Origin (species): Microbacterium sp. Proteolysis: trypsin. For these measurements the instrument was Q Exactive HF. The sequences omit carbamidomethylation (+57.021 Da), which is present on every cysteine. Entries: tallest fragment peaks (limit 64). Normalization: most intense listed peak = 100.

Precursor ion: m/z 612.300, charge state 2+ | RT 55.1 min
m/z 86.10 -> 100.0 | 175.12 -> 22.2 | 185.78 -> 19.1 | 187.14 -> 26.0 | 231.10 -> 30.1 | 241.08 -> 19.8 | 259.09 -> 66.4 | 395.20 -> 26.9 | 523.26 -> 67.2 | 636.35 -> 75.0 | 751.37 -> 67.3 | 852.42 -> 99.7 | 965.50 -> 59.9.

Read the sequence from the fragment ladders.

Neutral mass 1222.585 Da (precursor m/z 612.300, 2+).

y ladder as read from the C-terminus, with water plus a proton (19.018) as the base:
y1 175.12: +156.10 = R
y3 395.20: +220.08 = possibly G + Y
y4 523.26: +128.06 = Q
y5 636.35: +113.09 = L/I
y6 751.37: +115.02 = D
y7 852.42: +101.05 = T
y8 965.50: +113.08 = L/I
Last y ion to whole peptide (MH+): 258.09 = perhaps E + E

Sequence with mass gaps: <gap 258.09>LTDLQ<gap 220.08>R. Any L could be I.

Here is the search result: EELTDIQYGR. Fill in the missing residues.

258.09 = EE (calculated 258.085)
220.08 = YG (calculated 220.085)
Calculated mass 1222.583 Da; observed 1222.585 Da.

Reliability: secure
Peak annotations: 86.10 is immonium L/I | 175.12 is y1 | 231.10 is a2 | 241.08 is b2-H2O | 259.09 is b2 | 395.20 is y3 | 523.26 is y4 | 636.35 is y5 | 751.37 is y6 | 852.42 is y7 | 965.50 is y8